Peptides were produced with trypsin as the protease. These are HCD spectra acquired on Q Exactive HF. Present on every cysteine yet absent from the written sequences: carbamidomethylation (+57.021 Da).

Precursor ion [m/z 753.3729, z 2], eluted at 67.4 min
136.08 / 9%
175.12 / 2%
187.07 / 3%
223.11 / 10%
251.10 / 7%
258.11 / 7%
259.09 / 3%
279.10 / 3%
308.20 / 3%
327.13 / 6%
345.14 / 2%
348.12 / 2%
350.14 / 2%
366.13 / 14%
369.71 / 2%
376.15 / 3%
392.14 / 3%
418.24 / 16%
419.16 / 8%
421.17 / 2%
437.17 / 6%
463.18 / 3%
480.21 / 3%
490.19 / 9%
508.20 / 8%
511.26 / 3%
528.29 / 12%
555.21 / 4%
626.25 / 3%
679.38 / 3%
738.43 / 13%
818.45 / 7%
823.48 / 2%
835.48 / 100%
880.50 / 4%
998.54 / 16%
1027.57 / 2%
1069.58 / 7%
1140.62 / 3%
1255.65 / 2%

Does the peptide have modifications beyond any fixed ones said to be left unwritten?
No, none to report.

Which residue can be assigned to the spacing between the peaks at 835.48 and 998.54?
The peaks are 163.06 apart, matching tyrosine (Y) with residue mass 163.06.

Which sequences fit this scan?
SYDAAYPPLPQQR
ID confidence: 99%

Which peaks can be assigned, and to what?
m/z 136.08: imm(Y)
m/z 175.12: y1
m/z 187.07: int. DA
m/z 223.11: a2
m/z 251.10: b2
m/z 258.11: int. DAA
m/z 279.10: int. YD
m/z 308.20: int. PPL
m/z 348.12: b3-H2O
m/z 350.14: int. YDA
m/z 366.13: b3
m/z 369.71: y6++
m/z 418.24: y7++
m/z 419.16: b4-H2O
m/z 421.17: int. YDAA
m/z 437.17: b4
m/z 480.21: a5
m/z 490.19: b5-H2O
m/z 508.20: b5
m/z 511.26: y4-NH3
m/z 528.29: y4
m/z 738.43: y6
m/z 818.45: y7-NH3
m/z 835.48: y7
m/z 998.54: y8
m/z 1069.58: y9
m/z 1140.62: y10
m/z 1255.65: y11

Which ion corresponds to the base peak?
m/z: 835.48 | Ion: y7 | Description: the last 7 residues (PPLPQQR), charge 1+

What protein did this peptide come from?
RRM domain-containing protein (GEV33_007274, A0A8J6LB88), residues 1286 to 1298.

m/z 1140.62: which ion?
That's y10 at m/z 1140.62, in other words the last 10 residues (AAYPPLPQQR), charge 1+.

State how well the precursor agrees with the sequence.
The error is +0.1 ppm relative to the theoretical m/z of 753.3728.